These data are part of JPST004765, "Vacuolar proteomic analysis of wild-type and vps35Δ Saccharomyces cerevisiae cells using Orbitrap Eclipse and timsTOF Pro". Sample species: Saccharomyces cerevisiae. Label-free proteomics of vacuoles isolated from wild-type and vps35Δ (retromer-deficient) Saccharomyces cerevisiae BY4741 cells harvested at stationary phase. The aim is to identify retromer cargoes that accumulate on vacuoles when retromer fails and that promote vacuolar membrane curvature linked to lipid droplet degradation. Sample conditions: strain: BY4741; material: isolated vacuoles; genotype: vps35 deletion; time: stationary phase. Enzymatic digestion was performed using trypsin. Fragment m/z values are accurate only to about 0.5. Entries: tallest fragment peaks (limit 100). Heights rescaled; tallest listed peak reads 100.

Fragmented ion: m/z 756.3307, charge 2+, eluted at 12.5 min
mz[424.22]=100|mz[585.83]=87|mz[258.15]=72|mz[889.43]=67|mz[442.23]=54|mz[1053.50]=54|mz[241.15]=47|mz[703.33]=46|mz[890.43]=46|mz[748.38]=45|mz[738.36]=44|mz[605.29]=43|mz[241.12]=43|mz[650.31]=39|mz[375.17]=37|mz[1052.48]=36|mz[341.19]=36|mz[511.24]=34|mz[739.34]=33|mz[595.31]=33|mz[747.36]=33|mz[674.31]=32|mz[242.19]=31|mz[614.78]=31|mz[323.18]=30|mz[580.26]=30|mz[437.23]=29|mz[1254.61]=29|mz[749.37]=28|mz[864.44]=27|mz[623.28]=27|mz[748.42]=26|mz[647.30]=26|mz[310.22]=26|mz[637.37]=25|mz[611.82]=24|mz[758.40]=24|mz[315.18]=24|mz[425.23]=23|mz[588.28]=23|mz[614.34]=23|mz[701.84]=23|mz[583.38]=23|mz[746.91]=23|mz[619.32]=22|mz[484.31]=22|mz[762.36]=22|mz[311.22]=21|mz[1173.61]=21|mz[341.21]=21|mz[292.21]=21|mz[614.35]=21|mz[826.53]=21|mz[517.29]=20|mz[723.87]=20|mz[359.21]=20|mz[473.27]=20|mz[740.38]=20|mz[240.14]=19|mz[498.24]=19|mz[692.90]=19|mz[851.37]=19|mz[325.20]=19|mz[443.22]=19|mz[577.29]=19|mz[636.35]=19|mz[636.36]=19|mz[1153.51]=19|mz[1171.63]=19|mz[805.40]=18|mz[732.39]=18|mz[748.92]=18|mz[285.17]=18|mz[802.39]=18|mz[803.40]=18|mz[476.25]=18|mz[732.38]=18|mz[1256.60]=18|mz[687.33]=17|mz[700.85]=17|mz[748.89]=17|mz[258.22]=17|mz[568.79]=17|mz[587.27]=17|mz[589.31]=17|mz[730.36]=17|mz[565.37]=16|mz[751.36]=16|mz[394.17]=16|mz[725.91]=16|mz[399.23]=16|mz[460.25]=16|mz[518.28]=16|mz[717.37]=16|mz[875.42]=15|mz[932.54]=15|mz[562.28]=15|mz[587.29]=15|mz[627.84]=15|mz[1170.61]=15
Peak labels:
  310.22 y2 +YK
  473.27 y3 +Y
  588.28 y4 +D
  703.33 y5 +D
  802.39 y6 +V
  889.43 y7 +S
  1052.48 y8 +Y
  1153.51 y9 +T
  577.29 y9^2+
  1254.61 y10 +T
  627.84 y10^2+
  258.15 b2 +EQ
  359.21 b3 +T
  460.25 b4 +T
  623.28 b5 +Y
  292.21 y2-H2O
  240.14 b2-H2O
  241.15 b2-NH3
  341.19 b3-H2O
  442.23 b4-H2O
  605.29 b5-H2O
  747.36 parent-H2O^2+
  890.43 y7 isotope
ID: EQTTYSVDDYYK (99%)
PTMs: none
Calculated monoisotopic mass: 1510.6464 Da
Explained intensity: 28%
Cleavages seen: 9 of 11
Source protein: ISWI chromatin-remodeling complex ATPase ISW2 (ISW2, Q08773)
Position in protein: 749-760
Taxon: Saccharomyces cerevisiae
Measured neutral mass: 1510.647 Da
Order not shown by the fragments: E1-Q2, Y11-K12